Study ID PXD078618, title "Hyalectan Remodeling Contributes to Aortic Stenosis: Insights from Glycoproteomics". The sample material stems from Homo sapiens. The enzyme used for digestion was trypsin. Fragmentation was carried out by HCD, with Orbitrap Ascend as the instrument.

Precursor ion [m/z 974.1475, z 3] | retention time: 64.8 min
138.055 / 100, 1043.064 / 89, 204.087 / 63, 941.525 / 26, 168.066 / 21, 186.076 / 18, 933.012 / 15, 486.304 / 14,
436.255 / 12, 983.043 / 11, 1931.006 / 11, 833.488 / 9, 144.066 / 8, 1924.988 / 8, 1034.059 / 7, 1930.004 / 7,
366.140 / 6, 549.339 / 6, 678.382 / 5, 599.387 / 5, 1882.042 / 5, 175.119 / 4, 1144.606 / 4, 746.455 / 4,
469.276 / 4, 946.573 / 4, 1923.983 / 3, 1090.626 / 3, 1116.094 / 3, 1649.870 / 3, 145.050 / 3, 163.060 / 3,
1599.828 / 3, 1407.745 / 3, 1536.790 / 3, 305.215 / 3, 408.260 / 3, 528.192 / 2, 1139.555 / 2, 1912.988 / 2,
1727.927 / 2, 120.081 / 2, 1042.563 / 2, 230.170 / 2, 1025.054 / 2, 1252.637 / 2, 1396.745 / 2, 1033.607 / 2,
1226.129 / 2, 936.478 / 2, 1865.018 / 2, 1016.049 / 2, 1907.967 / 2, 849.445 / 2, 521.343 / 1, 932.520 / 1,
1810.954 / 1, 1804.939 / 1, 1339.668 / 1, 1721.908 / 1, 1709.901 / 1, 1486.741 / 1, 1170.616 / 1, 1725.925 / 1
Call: (+304.21)-MIEN(+1038.38)GSLSFLPTLR
Estimated confidence: probable, 90%
Other possibilities: none
PTMs: a TMTpro tag on the N-terminus and an N-glycan of composition HexNAc2Hex3Fuc1 on N4; Formula: C118[13C]7H207N21[15N]2O53S; Calculated monoisotopic mass: 2919.4106 Da; Intensity explained: 79%; Bonds covered: 11 of 13; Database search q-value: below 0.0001; Protein: Biglycan (BGN, P21810); Taxon: Homo sapiens; Precursor neutral mass: 2919.421 Da; Stretches of unproven order: P11-L13
Peak identities: 120.081 is imm F, 138.055 is ox HexNAc fragment, 144.066 is ox HexNAc fragment, 168.066 is ox HexNAc-2H2O, 175.119 is y1, 186.076 is ox HexNAc-H2O, 204.087 is ox HexNAc, 305.215 is cleaved tag, 366.140 is ox HexHexNAc, 408.260 is a1, 436.255 is b1, 469.276 is y4-NH3, 486.304 is y4, 521.343 is a2, 528.192 is ox Hex2HexNAc, 549.339 is b2, 599.387 is y5, 678.382 is b3, 746.455 is y6, 833.488 is y7, 849.445 is b5, 936.478 is b6, 941.525 is Y0++, 946.573 is y8, 1033.607 is y9, 1043.064 is Y1++, 1090.626 is y10, 1116.094 is Y1+Fuc++, 1144.606 is Y2++, 1396.745 is b10, 1882.042 is Y0